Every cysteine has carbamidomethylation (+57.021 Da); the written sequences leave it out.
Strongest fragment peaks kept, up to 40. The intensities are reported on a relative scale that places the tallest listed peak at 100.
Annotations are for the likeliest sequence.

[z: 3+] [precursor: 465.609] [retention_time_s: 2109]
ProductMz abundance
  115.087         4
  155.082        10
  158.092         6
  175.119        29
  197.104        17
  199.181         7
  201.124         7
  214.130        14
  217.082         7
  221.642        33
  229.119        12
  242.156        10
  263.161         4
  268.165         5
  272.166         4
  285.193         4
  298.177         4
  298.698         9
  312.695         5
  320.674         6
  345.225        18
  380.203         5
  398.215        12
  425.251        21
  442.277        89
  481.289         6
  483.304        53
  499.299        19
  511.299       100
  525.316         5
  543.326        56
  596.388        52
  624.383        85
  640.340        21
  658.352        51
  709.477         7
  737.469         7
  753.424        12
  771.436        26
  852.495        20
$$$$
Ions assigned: 175.119 y1 +R, 345.225 y3 +GL, 442.277 y4 +P, 221.642 y4(2+), 543.326 y5 +T, 272.166 y5(2+), 658.352 y6 +D, 771.436 y7 +L, 214.130 b2 +GR, 398.215 b4 +PS, 511.299 b5 +L, 624.383 b6 +I, 312.695 b6(2+), 737.469 b7 +L, 852.495 b8 +D, 158.092 y1-NH3, 425.251 y4-NH3, 525.316 y5-H2O, 263.161 y5-H2O(2+), 640.340 y6-H2O, 320.674 y6-H2O(2+), 753.424 y7-H2O, 197.104 b2-NH3, 380.203 b4-H2O, 483.304 a5, 596.388 a6, 709.477 a7, 155.082 internal PG, 201.124 internal SL, 217.082 internal DT, 229.119 internal LD, 268.165 internal PGL, 298.177 internal PSL
Candidates, best first:
#1 GRPSLILDTPGLR, 99%
Calculated monoisotopic mass: 1393.8041 Da
Bonds covered: 9 of 12
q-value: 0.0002
Neutral mass: 1393.805 Da
Residues whose order the peaks leave open: G1-R2, P3-S4, G11-L12

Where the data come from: organism=Sus scrofa domesticus. Sample details: material: decellularized heart extracellular matrix hydrogel. The protein sample was treated with trypsin for digestion. Measured on Q Exactive HF (HCD).